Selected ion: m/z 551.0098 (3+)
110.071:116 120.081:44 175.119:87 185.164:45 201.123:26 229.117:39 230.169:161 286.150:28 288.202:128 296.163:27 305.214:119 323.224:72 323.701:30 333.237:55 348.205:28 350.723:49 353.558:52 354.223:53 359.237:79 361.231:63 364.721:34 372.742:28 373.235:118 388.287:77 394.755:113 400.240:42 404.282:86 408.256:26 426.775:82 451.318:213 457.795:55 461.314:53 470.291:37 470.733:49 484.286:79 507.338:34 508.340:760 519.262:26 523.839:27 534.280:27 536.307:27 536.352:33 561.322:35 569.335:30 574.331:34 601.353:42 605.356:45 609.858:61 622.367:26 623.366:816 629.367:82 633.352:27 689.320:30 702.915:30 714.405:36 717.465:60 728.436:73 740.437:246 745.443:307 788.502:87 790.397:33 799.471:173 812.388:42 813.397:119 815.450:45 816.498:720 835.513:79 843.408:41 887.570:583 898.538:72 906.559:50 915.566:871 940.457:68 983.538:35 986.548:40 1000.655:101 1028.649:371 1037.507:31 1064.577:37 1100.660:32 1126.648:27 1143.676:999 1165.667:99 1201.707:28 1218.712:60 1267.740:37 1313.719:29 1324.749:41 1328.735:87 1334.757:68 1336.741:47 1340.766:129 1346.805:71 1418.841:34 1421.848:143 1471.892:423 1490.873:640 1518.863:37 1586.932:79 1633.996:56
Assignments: y1 +K(tmtpro) = 451.318 | y2 +G = 508.340 | y3 +D = 623.366 | y5 +VL = 835.513 | y6 +A = 906.559 | b1 +(tmtpro)-R = 461.314 | b4 2+ +GAG = 323.701 | b5 2+ +V = 373.235 | b6 +A = 816.498 | b7 +V = 915.566 | b8 +L = 1028.649 | b9 +D = 1143.676 | y3-H2O = 605.356 | b4-NH3 = 629.367 | b5-NH3 = 728.436 | b5-NH3 2+ = 364.721 | b6-NH3 = 799.471 | b6-NH3 2+ = 400.240 | b7-NH3 = 898.538 | b9-NH3 = 1126.648 | a6 = 788.502 | a7 = 887.570 | a8 = 1000.655 | int LD-CO = 201.123 | int LD = 229.117 | intact tag = 305.214
Shortlist: {"(tmtpro)-RGAGVAVLDGK(tmtpro)": "99%"}
Error: +0.1 ppm; Backbone bonds with an ion: 8 of 10; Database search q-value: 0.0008; Source protein: Influenza virus NS1A-binding protein homolog (Ivns1abp, Q920Q8); Neutral mass: 1650.008 Da; Order not shown by the fragments: G2-G4

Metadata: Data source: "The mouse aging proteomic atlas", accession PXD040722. The sample originates from Mus musculus. Sample details: strain: C57BL/6J; genotype: wild type; mixed in run: ages 6, 15, 24 and 30 months. Proteolysis: trypsin. The mass spectrometer was Orbitrap Fusion Lumos.